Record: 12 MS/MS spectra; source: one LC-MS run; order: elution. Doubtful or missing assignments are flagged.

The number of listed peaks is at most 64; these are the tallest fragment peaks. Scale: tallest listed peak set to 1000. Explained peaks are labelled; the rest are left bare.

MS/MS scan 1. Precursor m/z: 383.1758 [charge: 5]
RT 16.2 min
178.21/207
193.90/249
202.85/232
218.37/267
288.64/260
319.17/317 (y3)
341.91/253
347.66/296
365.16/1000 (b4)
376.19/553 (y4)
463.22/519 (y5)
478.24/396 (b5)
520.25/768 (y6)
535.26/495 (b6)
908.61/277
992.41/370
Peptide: (+26)-HGSGLGHSSSHGQHGSGSGR [40%]

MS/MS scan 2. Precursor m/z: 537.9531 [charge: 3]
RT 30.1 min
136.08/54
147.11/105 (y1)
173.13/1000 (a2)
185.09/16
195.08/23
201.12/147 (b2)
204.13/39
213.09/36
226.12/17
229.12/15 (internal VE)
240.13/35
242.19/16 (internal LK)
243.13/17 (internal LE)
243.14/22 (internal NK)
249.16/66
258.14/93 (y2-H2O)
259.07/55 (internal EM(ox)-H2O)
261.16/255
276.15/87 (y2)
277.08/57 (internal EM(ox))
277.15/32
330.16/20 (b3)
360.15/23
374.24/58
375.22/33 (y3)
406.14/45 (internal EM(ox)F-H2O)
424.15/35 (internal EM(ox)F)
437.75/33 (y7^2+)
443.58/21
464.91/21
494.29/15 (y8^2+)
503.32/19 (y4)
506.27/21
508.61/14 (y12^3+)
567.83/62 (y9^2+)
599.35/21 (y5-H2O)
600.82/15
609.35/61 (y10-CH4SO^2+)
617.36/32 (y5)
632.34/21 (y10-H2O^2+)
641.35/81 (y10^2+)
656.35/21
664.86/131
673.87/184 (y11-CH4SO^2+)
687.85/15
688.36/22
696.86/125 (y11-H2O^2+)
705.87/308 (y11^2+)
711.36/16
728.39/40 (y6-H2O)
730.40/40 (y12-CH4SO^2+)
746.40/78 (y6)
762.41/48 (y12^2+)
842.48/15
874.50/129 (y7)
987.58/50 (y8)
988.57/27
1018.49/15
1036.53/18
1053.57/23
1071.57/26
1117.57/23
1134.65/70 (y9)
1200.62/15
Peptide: SLEM(ox)FLKENKVEK isolated at M+1 [99%]
Formula: C71H119N17O23S
Protein match: Nicotinate-nucleotide adenylyltransferase (Fjoh_2441, A5FH54)
Residues: 277-289

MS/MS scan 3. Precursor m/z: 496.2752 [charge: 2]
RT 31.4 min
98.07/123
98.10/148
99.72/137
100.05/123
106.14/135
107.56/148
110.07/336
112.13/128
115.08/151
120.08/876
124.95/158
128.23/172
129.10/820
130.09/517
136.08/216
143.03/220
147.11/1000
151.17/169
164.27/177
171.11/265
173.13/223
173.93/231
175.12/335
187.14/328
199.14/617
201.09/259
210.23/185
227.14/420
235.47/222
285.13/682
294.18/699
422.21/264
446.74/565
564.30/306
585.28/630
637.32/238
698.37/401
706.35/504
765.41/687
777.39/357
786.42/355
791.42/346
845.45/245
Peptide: not identified

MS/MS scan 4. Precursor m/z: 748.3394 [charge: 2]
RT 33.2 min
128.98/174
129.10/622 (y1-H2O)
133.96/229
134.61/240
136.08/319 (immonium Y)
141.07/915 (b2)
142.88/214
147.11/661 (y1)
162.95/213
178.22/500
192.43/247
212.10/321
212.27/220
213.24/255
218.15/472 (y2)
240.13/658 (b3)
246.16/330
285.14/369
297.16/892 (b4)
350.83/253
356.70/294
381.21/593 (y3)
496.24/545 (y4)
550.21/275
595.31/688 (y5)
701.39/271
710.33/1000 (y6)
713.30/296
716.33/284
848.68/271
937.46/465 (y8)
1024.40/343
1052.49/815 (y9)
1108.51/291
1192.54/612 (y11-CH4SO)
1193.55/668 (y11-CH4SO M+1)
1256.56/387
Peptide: (+26)-GGVGM(ox)DNIDVDYAK [90%]
Protein match: D-isomer specific 2-hydroxyacid dehydrogenase, NAD-binding (Fjoh_2461, A5FH27)
Residues: 71-84

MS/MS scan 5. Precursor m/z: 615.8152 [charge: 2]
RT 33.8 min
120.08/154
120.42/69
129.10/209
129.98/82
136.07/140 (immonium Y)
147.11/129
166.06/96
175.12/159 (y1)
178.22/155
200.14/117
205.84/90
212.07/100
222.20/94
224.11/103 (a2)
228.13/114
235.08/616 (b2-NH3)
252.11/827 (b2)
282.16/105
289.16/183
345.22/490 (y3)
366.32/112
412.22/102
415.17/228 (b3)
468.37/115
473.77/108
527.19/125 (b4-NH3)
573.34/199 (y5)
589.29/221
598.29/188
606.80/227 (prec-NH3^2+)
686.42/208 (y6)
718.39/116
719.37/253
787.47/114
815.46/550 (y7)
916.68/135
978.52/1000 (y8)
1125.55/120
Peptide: NHYEILDGLR isolated at M+1 [99%]
Formula: C54H84N16O17
Protein match: Predicted acyltransferase 3 (Fjoh_3387, A5FEG8)
Residues: 12-21

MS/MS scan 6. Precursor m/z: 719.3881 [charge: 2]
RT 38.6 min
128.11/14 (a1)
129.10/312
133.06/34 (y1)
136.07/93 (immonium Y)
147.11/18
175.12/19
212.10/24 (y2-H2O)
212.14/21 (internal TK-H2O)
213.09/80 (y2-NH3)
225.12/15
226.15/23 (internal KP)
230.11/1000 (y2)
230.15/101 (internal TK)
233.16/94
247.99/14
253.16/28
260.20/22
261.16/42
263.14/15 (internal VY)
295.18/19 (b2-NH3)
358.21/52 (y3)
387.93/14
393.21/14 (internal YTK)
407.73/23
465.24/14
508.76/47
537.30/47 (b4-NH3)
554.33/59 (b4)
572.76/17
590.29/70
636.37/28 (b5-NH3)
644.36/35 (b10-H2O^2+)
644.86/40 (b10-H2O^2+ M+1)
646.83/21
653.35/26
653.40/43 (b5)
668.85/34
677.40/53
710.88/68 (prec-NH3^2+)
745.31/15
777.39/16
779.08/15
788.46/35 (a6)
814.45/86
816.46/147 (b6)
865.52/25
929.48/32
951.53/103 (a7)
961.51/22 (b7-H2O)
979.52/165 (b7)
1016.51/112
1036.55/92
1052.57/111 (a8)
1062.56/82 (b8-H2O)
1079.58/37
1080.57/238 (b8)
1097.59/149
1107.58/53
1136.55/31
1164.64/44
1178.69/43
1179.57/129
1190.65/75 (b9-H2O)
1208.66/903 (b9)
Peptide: (ac)-LRLEVYYTKPN [75%]

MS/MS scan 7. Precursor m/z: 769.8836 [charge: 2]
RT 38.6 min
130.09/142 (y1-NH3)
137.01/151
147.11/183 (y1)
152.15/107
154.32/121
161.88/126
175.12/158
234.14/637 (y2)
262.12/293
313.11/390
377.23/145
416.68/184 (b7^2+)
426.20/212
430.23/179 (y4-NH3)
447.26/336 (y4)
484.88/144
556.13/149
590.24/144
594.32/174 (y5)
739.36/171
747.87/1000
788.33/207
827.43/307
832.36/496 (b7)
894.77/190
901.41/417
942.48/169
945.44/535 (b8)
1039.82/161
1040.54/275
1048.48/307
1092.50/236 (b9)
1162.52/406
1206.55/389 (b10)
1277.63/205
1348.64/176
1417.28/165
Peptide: (+26)-TDRDGNFIFNVSK [80%]

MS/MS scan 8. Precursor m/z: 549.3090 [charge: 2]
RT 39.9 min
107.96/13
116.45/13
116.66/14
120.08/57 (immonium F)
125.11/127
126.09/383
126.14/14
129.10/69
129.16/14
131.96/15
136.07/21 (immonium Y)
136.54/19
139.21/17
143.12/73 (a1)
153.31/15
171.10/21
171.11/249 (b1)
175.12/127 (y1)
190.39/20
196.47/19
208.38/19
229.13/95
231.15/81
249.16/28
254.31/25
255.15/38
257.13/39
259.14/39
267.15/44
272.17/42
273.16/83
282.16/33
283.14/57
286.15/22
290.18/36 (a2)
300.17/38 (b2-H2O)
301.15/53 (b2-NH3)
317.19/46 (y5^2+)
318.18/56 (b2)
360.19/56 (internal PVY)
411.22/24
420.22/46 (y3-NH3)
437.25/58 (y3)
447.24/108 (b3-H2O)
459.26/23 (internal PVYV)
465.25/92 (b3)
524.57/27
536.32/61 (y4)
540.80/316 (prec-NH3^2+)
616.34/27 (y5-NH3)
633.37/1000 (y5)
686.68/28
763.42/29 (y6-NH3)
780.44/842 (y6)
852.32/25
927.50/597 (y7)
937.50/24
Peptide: (ac)-KFFPVYVR [90%]
Formula: C56H80N12O11
Protein match: Cytochrome c, class I (Fjoh_2538, A5FGW1)
Residues: 3-10

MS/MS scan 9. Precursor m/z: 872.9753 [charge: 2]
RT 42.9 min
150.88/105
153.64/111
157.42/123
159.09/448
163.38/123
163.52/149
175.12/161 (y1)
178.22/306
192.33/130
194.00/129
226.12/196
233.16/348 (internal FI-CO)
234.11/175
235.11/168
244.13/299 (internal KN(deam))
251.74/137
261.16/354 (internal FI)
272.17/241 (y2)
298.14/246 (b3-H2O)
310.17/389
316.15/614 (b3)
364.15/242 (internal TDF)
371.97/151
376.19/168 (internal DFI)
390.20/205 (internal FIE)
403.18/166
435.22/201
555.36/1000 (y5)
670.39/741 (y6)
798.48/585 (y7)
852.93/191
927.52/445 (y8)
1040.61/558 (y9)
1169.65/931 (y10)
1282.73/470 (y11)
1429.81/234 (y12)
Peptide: VTDFIELEKN(deam)GIIPR [99%]
Formula: C79H129N19O25
Protein match: Outer membrane efflux protein (Fjoh_4902, A5FA64)
Residues: 173-187

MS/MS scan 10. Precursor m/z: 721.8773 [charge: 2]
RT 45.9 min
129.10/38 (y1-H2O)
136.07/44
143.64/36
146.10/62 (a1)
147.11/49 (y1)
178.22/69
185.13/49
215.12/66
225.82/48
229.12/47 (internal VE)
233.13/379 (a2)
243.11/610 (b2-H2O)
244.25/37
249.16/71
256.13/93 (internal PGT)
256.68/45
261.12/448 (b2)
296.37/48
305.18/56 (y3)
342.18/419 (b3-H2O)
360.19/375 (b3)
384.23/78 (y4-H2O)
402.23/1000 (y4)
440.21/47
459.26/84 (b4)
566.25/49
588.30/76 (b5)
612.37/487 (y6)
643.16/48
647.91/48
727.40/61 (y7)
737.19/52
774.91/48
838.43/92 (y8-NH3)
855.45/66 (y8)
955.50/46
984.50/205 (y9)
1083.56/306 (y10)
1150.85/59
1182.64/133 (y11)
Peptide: (+26)-FSVVEQDPLPGTK [85%]
Protein match: PASTA domain containing protein (Fjoh_2619, A5FGL5)
Residues: 83-95

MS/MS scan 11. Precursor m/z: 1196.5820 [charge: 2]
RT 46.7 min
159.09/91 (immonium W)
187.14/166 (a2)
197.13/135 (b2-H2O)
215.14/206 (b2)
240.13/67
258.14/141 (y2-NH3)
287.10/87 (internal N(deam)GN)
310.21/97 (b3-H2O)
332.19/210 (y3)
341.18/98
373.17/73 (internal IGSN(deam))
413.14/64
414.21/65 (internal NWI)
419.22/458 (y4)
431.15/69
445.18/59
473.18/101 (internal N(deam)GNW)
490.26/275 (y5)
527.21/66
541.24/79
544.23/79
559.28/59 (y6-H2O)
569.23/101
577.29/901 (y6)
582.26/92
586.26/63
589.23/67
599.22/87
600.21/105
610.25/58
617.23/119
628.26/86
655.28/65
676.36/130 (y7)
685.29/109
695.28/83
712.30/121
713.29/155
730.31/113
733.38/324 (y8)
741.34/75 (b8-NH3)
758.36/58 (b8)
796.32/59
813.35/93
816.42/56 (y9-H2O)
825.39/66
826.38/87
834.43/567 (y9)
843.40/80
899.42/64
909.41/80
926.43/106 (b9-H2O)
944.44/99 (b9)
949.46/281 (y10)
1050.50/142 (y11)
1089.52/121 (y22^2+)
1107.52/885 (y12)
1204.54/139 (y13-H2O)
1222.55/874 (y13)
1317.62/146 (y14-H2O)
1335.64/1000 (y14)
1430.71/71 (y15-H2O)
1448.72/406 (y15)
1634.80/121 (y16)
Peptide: ITIGSN(deam)GNWIIDGTDTGVSASGQK [85%]; or ITIGSNGN(deam)WIIDGTDTGVSASGQK [5%]
The fragments leave the site open.
Formula: C101H162N28O39
Protein match: PKD domain containing protein (Fjoh_1873, A5FIR6)
Residues: 113-136

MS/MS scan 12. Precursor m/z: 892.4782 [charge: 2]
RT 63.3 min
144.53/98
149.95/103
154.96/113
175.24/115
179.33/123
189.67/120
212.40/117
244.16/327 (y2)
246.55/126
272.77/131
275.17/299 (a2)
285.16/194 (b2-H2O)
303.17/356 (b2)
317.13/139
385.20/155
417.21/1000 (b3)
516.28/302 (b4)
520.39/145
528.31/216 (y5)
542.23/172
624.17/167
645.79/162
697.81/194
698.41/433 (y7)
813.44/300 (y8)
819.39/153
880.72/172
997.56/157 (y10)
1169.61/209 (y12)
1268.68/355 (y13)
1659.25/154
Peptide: (ac)-LFNVVGDAIDGLGNLPK [80%]

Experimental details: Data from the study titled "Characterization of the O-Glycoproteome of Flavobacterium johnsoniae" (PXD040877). Source organism: Flavobacterium johnsoniae UW101. Sample conditions: strain: UW101; extract: SDS-PAGE gel bands, trypsin digest. Proteins were cut into peptides with trypsin. Tandem mass spectra were obtained on Orbitrap Fusion Lumos.